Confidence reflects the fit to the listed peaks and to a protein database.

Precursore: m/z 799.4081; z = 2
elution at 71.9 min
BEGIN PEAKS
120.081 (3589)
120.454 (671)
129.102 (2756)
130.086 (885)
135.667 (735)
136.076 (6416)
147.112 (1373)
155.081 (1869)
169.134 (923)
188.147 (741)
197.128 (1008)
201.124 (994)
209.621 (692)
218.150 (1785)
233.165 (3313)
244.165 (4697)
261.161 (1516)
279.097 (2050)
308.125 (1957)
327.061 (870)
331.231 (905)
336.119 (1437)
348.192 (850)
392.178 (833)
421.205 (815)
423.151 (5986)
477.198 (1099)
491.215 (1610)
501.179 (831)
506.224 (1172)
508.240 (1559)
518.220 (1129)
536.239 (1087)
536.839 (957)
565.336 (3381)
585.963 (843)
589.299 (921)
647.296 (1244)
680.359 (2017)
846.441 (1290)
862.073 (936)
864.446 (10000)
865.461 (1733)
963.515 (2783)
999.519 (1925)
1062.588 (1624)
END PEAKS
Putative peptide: SGYDIVVPSN[Deamidated]SFLAK
Match confidence: 0.98
Chemical formula: C73H112N16O24 | Theoretical neutral mass: 1596.8035 Da | Error: -1.2 ppm | Intensity explained: 71% | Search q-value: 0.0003 | Order not shown by the fragments: S1-Y3, P8-S9, S11-F12
Labelled peaks:
  120.081 immonium F
  129.102 y1-H2O
  130.086 y1-NH3
  136.076 immonium Y
  147.112 y1
  169.134 int(VP-CO)
  197.128 int(VP)
  201.124 y2-NH3
  218.150 y2
  233.165 int(FL-CO)
  261.161 int(FL)
  279.097 int(YD)
  308.125 b3
  331.231 y3
  336.119 int(GYD)
  348.192 int(SFL)
  423.151 b4
  508.240 a5
  518.220 b5-H2O
  536.239 b5
  565.336 y5
  680.359 y6
  846.441 y8-H2O
  864.446 y8
  963.515 y9
  1062.588 y10

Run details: Proteins were digested with trypsin. Instrument = Q Exactive; fragmentation = HCD.